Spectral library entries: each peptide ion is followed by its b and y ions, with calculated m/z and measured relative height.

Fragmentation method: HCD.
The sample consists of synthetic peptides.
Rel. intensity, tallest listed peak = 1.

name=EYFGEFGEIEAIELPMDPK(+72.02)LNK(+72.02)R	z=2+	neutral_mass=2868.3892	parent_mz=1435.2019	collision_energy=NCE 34
# mass	RA	ion
175.119	0.035	y1+
293.113	0.035	b2+
375.235	0.027	y2+
440.182	0.013	b3+
489.278	0.048	y3+
497.203	0.025	b4+
602.362	0.033	y4+
626.246	0.037	b5+
773.314	0.021	b6+
802.478	0.006	y5+
830.336	0.023	b7+
899.531	1.000	y6+
959.378	0.037	b8+
1014.558	0.028	y7+
1072.462	0.019	b9+
1145.598	0.009	y8+
1201.505	0.010	b10+
1242.651	0.387	y9+
1272.542	0.014	b11+
1355.735	0.091	y10+
1484.778	0.094	y11+
1597.862	0.037	y12+
1668.899	0.036	y13+
1797.942	0.025	y14+
1911.026	0.011	y15+
//

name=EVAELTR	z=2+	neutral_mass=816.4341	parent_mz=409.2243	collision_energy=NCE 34
# mass	RA	ion
175.119	1.000	y1+
229.118	0.049	b2+
276.167	0.140	y2+
300.155	0.009	b3+
389.251	0.341	y3+
518.293	0.249	y4+
589.330	0.519	y5+
688.399	0.024	y6+
//

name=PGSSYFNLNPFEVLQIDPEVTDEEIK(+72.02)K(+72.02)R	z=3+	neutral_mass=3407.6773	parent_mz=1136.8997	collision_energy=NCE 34
# mass	RA	ion
155.081	0.086	b2+
175.119	0.312	y1+
375.235	0.143	y2+
492.209	0.082	b5+
575.351	0.227	y3+
639.277	0.146	b6+
688.435	0.097	y4+
753.320	0.107	b7+
817.478	0.132	y5+
866.404	0.227	b8+
946.520	0.210	y6+
980.447	0.364	b9+
1061.547	0.267	y7+
1162.595	0.412	y8+
1261.663	0.153	y9+
1353.611	0.104	b12+
1487.759	1.000	y11+
1602.786	0.281	y12+
1715.870	0.119	y13+
//

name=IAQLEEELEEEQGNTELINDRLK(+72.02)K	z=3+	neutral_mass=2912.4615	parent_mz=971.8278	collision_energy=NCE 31
# mass	RA	ion
147.113	0.146	y1+
185.128	0.412	b2+
308.711	0.051	y4++
313.187	1.000	b3+
347.229	0.124	y2+
423.246	0.038	y6++
426.271	0.140	b4+
460.313	0.055	y3+
536.330	0.041	y8++
555.314	0.052	b5+
616.414	0.250	y4+
684.356	0.100	b6+
731.441	0.117	y5+
736.907	0.088	y12++
800.936	0.101	y13++
813.399	0.074	b7+
845.484	0.305	y6+
865.458	0.230	y14++
926.483	0.043	b8+
929.979	0.240	y15++
958.568	0.149	y7+
994.500	0.537	y16++
1051.042	0.258	y17++
1055.526	0.013	b9+
1071.652	0.147	y8+
1115.563	0.150	y18++
1180.085	0.400	y19++
1184.568	0.021	b10+
1200.695	0.068	y9+
1227.585	0.075	b21++
1244.606	0.376	y20++
1301.148	0.322	y21++
1301.742	0.075	y10+
1365.177	0.005	y22++
1400.696	0.005	y23++
1415.785	0.011	y11+
1472.807	0.118	y12+
1600.865	0.057	y13+
1729.908	0.039	y14+
1858.950	0.017	y15+
//

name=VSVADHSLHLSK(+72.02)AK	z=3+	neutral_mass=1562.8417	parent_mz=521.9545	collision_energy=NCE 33
# mass	RA	ion
147.113	0.673	y1+
187.108	0.513	b2+
218.150	0.292	y2+
378.224	0.049	y6++
418.266	0.178	y3+
478.282	0.085	y8++
505.298	0.550	y4+
546.812	0.665	y9++
604.325	0.293	y10++
618.382	0.406	y5+
639.844	1.000	y11++
689.378	0.416	y12++
732.894	0.980	y13++
755.441	0.425	y6+
868.525	0.274	y7+
955.557	0.475	y8+
1092.616	0.056	y9+
1207.643	0.090	y10+
1278.680	0.067	y11+
//

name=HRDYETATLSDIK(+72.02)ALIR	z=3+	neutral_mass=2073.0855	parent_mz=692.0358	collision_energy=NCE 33
# mass	RA	ion
175.119	0.183	y1+
205.101	0.008	b3++
286.632	0.012	b4++
288.203	0.107	y2+
294.167	0.025	b2+
336.724	0.037	y5++
351.154	0.091	b5++
393.266	0.044	y6++
401.287	0.107	y3+
401.678	0.220	b6++
409.194	0.042	b3+
437.196	0.273	b7++
472.324	0.338	y4+
487.720	0.263	b8++
494.295	0.006	y8++
544.262	0.079	b9++
572.258	0.028	b4+
587.778	0.037	b10++
645.291	0.144	b11++
672.440	0.570	y5+
701.300	0.148	b5+
701.833	0.009	b12++
785.524	0.363	y6+
801.892	0.034	b13++
802.348	0.083	b6+
837.410	0.017	b14++
873.385	0.253	b7+
900.551	0.415	y7+
974.433	0.182	b8+
987.583	1.000	y8+
1087.517	0.069	b9+
1100.667	0.238	y9+
1174.549	0.012	b10+
1201.715	0.138	y10+
1272.752	0.024	y11+
1289.576	0.151	b11+
1373.800	0.011	y12+
1402.660	0.035	b12+
//

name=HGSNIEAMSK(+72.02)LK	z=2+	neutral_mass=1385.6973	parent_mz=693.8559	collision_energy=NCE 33
# mass	RA	ion
147.113	0.404	y1+
195.088	1.000	b2+
260.197	0.318	y2+
282.120	0.161	b3+
319.648	0.034	b6++
355.167	0.042	b7++
396.163	0.218	b4+
460.313	0.215	y3+
509.247	0.259	b5+
547.345	0.323	y4+
638.289	0.194	b6+
678.385	0.166	y5+
709.326	0.307	b7+
749.423	0.310	y6+
840.367	0.289	b8+
878.465	0.425	y7+
927.399	0.258	b9+
991.549	0.138	y8+
1105.592	0.168	y9+
1127.515	0.286	b10+
1192.624	0.402	y10+
1240.599	0.132	b11+
1249.646	0.722	y11+
//

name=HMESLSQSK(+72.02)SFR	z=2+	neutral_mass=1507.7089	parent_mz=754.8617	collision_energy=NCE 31
# mass	RA	ion
175.119	0.225	y1+
269.107	1.000	b2+
322.187	0.062	y2+
398.149	0.370	b3+
409.219	0.046	y3+
412.717	0.010	y6++
485.181	0.154	b4+
556.291	0.066	y9++
598.265	0.068	b5+
609.336	0.045	y4+
685.297	0.120	b6+
696.367	0.149	y5+
813.356	0.058	b7+
824.426	0.113	y6+
911.458	0.344	y7+
1024.542	0.184	y8+
1100.504	0.016	b9+
1111.574	0.408	y9+
1240.617	0.907	y10+
1371.657	0.521	y11+
//

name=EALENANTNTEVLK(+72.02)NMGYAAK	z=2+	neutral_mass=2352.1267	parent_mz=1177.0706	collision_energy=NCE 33
# mass	RA	ion
147.113	0.199	y1+
201.087	0.615	b2+
218.150	0.232	y2+
289.187	0.387	y3+
314.171	0.298	b3+
443.214	0.086	b4+
452.250	0.230	y4+
509.272	0.698	y5+
557.257	0.052	b5+
628.294	0.183	b6+
640.312	0.442	y6+
754.355	1.000	y7+
954.471	0.754	y8+
1067.555	0.695	y9+
1166.624	0.304	y10+
1295.666	0.199	y11+
1396.714	0.276	y12+
1510.757	0.261	y13+
1611.805	0.162	y14+
1725.848	0.196	y15+
1796.885	0.053	y16+
1910.928	0.050	y17+
//

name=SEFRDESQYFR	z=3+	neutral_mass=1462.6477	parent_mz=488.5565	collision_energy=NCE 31
# mass	RA	ion
175.119	0.490	y1+
217.082	0.321	b2+
243.129	0.166	y3++
318.143	0.012	b5++
322.187	0.240	y2+
382.664	0.022	b6++
485.251	0.412	y3+
520.251	0.052	b4+
550.760	0.138	y8++
613.309	0.154	y4+
624.294	1.000	y9++
635.278	0.065	b5+
688.815	0.144	y10++
700.341	0.062	y5+
764.321	0.153	b6+
851.353	0.077	b7+
944.411	0.071	y7+
979.412	0.033	b8+
//

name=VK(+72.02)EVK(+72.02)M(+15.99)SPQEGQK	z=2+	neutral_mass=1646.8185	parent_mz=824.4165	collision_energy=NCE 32
# mass	RA	ion
147.113	1.000	y1+
275.171	0.042	y2+
300.192	0.353	b2+
332.193	0.153	y3+
387.193	0.041	y7++
429.234	0.329	b3+
461.235	0.245	y4+
528.303	0.112	b4+
610.303	0.145	y10++
686.347	0.179	y6+
728.419	0.030	b5+
773.379	0.116	y7+
920.414	0.109	y8+
1120.530	0.155	y9+
1219.599	0.085	y10+
1348.641	0.134	y11+
//